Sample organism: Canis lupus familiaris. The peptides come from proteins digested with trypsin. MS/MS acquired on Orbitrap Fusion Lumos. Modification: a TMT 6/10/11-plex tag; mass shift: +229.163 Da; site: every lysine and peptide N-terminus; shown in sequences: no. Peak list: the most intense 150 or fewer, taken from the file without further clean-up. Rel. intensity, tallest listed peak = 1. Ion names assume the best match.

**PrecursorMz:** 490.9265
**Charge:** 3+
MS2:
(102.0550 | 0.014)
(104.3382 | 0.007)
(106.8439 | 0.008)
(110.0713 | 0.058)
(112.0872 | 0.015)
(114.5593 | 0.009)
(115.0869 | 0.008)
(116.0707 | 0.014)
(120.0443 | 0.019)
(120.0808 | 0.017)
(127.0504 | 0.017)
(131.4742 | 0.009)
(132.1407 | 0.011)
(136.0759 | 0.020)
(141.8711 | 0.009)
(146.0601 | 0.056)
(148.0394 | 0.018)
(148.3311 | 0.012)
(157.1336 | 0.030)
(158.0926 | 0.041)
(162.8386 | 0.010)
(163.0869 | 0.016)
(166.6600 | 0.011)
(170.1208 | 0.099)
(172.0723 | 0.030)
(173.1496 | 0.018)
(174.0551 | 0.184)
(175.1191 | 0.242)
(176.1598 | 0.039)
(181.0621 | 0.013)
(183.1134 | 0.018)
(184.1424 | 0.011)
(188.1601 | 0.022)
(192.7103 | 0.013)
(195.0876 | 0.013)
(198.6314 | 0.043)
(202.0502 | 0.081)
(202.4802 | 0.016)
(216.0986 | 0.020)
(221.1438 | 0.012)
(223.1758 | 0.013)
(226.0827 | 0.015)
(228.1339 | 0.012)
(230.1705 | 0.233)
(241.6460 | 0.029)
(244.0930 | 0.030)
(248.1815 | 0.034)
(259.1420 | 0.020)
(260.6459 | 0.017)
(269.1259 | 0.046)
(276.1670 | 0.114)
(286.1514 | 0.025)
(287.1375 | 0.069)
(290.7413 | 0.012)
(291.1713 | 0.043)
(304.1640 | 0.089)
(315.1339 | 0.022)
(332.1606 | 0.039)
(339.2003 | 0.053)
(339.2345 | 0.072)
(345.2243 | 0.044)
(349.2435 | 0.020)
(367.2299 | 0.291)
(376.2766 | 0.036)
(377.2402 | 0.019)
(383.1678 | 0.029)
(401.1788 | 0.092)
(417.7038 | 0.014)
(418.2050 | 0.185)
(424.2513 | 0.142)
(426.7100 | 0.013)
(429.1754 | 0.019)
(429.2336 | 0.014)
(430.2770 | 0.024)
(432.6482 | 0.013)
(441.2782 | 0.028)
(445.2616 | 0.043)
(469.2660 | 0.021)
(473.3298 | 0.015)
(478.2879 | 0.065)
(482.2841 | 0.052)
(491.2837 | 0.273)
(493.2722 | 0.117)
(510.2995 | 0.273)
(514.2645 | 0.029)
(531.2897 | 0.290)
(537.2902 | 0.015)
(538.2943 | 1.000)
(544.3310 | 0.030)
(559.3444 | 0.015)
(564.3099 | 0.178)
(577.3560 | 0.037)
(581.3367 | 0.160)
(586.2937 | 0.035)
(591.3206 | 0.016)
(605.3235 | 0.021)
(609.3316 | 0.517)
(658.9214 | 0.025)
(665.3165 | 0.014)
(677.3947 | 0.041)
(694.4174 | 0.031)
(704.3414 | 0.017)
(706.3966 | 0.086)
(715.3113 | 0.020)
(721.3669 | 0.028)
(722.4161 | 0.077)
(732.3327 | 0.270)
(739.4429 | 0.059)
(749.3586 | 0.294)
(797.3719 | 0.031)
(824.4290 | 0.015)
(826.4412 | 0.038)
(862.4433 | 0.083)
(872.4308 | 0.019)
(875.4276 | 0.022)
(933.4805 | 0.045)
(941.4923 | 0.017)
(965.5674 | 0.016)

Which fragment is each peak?
b3 (538.2943) | b4 (609.3316) | y5 (749.3586) | b1 (367.2299) | y4 (531.2897) | a3 (510.2995) | y5-NH3 (732.3327) | y1 (175.1191) | intact tag (230.1705) | y3 (418.2050) | a4 (581.3367) | b2 (424.2513) | y3-NH3 (401.1788) | y2 (304.1640) | y6 (862.4433) | b5 (722.4161) | a1 (339.2345) | y2-NH3 (287.1375) | immonium H (110.0713) | y7 (933.4805) | y1-NH3 (158.0926) | int. LW[+31.9898] (332.1606) | a5 (694.4174) | int. GN (172.0723) | int. NE (244.0930) | y4-NH3 (514.2645) | y2-H2O (286.1514) | int. NE-CO (216.0986) | b3-H2O²⁺ (260.6459) | b4-H2O (591.3206) | immonium R-NH3 (112.0872) | int. NE-H2O (226.0827) | immonium E (102.0550) | int. LN (228.1339)

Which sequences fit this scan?
HGNALW[+31.9898]LNER (probable, 90%)

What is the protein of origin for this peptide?
Propionyl-CoA carboxylase alpha chain, mitochondrial (PCCA, A0A8C0MKC7), residues 279 to 288; the same sequence is also encoded elsewhere (other genes: 3).

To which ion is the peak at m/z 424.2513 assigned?
m/z 424.2513 is b2: the first 2 residues (HG), charge 1+.

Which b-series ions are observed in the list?
b1, b2, b3, b4 and b5.